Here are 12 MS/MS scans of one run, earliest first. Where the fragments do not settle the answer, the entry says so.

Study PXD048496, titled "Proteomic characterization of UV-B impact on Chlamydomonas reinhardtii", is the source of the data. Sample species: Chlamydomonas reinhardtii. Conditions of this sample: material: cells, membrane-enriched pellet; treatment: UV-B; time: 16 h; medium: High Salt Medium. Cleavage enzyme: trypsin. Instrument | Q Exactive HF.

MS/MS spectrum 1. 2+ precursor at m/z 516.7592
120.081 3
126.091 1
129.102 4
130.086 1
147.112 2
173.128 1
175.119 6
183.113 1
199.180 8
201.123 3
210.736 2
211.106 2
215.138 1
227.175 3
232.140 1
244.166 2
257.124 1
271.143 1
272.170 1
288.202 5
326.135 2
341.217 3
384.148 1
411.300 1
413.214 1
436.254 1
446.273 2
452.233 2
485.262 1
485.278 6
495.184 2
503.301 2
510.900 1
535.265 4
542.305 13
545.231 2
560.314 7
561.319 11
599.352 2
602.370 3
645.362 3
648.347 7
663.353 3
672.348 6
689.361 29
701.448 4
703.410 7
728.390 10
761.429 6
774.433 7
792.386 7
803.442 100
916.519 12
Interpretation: EVDFGPGVGR - good, 95%
Formula: C45H69N13O15
Intensity explained: 23%
From protein: Saccharopine dehydrogenase NADP binding domain-containing protein (CHLRE_16g666050v5, A8JF72)
Location: 266-275
Protein's organism: Chlamydomonas reinhardtii
Observed mass: 1031.504 Da
Fragment ions: 175.119 y1 | 232.140 y2 | 485.278 y5 | 542.305 y6 | 689.361 y7 | 452.233 y9 2+ | 672.348 y7-NH3 | 211.106 b2-H2O | 326.135 b3-H2O | 201.123 a2 | 120.081 imm(F)

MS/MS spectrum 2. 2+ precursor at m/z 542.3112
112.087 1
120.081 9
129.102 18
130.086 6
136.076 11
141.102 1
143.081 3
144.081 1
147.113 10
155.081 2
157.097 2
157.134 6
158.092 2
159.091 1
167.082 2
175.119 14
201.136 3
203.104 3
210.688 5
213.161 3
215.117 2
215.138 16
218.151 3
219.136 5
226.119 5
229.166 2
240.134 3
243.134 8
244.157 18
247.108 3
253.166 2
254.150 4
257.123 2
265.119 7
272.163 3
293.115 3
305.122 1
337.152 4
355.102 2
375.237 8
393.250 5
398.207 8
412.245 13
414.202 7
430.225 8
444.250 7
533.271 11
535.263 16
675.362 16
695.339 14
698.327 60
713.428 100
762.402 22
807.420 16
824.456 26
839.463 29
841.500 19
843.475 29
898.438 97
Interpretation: LEQPQLLSR - tentative, 45%; anything else - tentative, 55%
Observed mass: 1082.608 Da
Fragment ions: 175.119 y1 | 375.237 y3 | 713.428 y6 | 841.500 y7 | 243.134 b2 | 158.092 y1-NH3 | 824.456 y7-NH3 | 412.245 y7-H2O 2+ | 215.138 a2 | 112.087 imm(R-NH3)

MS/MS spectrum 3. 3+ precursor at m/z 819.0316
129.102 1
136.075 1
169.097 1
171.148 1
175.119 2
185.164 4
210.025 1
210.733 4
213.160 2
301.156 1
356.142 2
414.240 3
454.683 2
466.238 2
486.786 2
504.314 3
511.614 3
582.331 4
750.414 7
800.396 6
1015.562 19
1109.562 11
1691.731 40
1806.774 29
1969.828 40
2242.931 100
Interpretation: unknown
Observed mass: 2454.073 Da

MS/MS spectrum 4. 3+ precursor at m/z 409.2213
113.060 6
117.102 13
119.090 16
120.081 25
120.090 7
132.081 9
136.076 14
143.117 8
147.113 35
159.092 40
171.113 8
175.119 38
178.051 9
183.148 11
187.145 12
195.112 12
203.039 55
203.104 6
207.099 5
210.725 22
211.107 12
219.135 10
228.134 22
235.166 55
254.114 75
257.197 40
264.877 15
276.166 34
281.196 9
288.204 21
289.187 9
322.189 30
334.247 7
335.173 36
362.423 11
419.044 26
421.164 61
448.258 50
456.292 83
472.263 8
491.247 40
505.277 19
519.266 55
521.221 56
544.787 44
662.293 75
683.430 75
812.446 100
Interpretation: VQWGGHILGMK - fair, 75%; anything else - speculative, 25%
Observed mass: 1224.642 Da
Fragment ions: 147.113 y1 | 335.173 y3 | 448.258 y4 | 812.446 y8 | 228.134 b2 | 491.247 y9-NH3 2+ | 211.107 b2-NH3 | 159.092 imm(W)

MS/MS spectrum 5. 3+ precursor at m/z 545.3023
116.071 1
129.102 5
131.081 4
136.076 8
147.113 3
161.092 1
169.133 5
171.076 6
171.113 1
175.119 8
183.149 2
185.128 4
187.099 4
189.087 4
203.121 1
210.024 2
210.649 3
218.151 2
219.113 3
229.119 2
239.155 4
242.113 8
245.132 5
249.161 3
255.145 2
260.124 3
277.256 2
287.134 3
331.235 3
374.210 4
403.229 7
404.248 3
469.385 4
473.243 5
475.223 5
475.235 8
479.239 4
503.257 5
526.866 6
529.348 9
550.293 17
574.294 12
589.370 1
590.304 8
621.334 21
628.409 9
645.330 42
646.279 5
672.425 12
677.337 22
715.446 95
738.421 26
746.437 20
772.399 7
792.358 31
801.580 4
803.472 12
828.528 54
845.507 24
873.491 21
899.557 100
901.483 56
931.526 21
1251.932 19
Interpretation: unassigned
Observed mass: 1632.885 Da

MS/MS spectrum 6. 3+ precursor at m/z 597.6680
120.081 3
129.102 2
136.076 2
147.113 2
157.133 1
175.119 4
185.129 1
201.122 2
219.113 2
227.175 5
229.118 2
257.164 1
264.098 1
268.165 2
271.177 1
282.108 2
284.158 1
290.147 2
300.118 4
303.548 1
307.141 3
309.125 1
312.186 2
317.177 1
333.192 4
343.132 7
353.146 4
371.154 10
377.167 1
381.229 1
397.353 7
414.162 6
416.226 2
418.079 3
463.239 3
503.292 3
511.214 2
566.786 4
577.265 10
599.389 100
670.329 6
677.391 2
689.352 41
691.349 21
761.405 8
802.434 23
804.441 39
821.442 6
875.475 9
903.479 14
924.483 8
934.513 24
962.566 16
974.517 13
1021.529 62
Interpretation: LLIISTEPYSEKEIR - fair, 75%; anything else - speculative, 25%
Observed mass: 1789.982 Da
Fragment ions: 175.119 y1 | 924.483 y7 | 1021.529 y8 | 227.175 b2 | 271.177 y2-NH3 | 566.786 y9-H2O 2+ | 136.076 imm(Y)

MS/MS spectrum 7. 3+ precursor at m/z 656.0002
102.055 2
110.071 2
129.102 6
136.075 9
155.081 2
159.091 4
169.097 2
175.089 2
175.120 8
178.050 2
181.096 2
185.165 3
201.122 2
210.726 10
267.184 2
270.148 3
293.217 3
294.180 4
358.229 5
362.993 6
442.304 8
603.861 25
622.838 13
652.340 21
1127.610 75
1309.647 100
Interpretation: unknown
Observed mass: 1964.979 Da

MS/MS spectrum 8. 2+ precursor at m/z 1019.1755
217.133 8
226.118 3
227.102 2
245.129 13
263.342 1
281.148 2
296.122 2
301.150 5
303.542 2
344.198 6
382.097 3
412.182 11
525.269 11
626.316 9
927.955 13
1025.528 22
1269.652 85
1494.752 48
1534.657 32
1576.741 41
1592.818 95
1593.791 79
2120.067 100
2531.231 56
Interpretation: no reliable match
Observed mass: 2036.336 Da

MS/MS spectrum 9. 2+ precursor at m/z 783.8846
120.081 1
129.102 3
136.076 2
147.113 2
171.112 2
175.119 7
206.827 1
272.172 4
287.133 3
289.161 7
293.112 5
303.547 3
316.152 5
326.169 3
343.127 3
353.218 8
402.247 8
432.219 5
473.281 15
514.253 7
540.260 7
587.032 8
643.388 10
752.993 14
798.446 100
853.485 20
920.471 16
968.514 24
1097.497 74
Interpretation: unassigned
Observed mass: 1565.755 Da

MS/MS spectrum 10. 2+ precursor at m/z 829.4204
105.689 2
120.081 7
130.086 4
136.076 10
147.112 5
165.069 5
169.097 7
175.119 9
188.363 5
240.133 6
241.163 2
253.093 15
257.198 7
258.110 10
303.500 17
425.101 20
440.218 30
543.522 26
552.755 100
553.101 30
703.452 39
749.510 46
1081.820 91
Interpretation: no confident match
Observed mass: 1656.826 Da

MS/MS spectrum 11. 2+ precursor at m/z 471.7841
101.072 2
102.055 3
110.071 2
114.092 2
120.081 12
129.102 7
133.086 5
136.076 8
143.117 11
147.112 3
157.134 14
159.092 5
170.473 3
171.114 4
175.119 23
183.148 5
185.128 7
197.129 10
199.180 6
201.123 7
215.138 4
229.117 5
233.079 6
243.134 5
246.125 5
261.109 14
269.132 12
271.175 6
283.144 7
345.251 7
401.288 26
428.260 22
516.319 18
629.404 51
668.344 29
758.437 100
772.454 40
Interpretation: ALELDLLR - good, 90%
Formula: C42H75N11O13
Intensity explained: 55%
From protein: Uncharacterized protein (CHLRE_10g461350v5, A0A2K3DBW7)
Location: 377-384
Protein's organism: Chlamydomonas reinhardtii
Observed mass: 941.554 Da
Fragment ions: 175.119 y1 | 401.288 y3 | 516.319 y4 | 629.404 y5 | 758.437 y6 | 185.128 b2 | 271.175 y2-NH3 | 157.134 a2 | 201.123 internal LD-CO | 215.138 internal LE-CO | 229.117 internal LD | 243.134 internal LE | 102.055 imm(E)

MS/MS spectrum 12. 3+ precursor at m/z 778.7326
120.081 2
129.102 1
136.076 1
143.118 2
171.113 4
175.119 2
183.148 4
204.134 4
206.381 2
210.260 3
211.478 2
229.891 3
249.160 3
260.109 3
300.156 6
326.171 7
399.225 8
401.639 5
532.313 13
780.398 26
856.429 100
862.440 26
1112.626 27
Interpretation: GIEVLYLTEPIDEAC(+57.02)VTNLGK - good, 90%
Formula: C103H168N24O35S
Intensity explained: 29%
From protein: Heat shock protein 90C (HSP90C, Q66T67)
Location: 568-588
Protein's organism: Chlamydomonas reinhardtii
Observed mass: 2333.176 Da
Fragment ions: 204.134 y2 | 532.313 y5 | 862.440 y8 | 171.113 b2 | 300.156 b3 | 399.225 b4 | 129.102 y1-H2O | 143.118 a2 | 326.171 internal PID | 136.076 imm(Y)